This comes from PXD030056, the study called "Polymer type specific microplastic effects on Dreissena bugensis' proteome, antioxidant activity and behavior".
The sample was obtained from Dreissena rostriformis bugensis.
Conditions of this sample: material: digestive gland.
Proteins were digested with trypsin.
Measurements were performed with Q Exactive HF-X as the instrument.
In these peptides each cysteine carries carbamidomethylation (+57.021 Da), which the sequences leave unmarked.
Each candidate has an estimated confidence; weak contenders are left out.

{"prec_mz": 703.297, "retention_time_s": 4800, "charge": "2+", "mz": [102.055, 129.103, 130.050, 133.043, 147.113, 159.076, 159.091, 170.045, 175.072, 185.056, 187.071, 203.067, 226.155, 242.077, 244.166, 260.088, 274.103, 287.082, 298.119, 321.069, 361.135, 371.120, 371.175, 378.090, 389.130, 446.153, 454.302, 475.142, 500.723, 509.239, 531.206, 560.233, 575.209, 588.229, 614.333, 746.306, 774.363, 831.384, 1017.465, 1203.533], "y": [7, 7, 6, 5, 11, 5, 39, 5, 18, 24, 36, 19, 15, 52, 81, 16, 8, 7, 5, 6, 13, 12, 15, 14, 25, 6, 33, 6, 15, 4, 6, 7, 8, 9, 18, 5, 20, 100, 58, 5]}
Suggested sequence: DSGEWGCCPLPK (very high)
Mods: only the fixed ones
Share of listed intensity explained: 93%
Backbone bonds with an ion: 9 of 11
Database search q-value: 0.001
Observed mass: 1404.579 Da
Peak identities: 831.384: y7 | 244.166: y2 | 1017.465: y8 | 242.077: b3-H2O | 159.091: W immonium | 187.071: internal GE | 454.302: y4 | 389.130: b4 | 185.056: b2-H2O | 774.363: y6 | 203.067: b2 | 614.333: y5 | 175.072: a2 | 260.088: b3 | 226.155: y2-H2O | 500.723: y8-NH3 2+ | 371.175: internal CPL | 378.090: internal GCC | 361.135: a4 | 371.120: b4-H2O | 147.113: y1 | 274.103: internal SGE | 575.209: b5 | 102.055: E immonium | 129.103: y1-H2O | 475.142: internal GCCP | 531.206: internal CCPL | 321.069: internal CC | 133.043: C(cam) immonium | 159.076: internal GE-CO | 1203.533: y10 | 509.239: y8 2+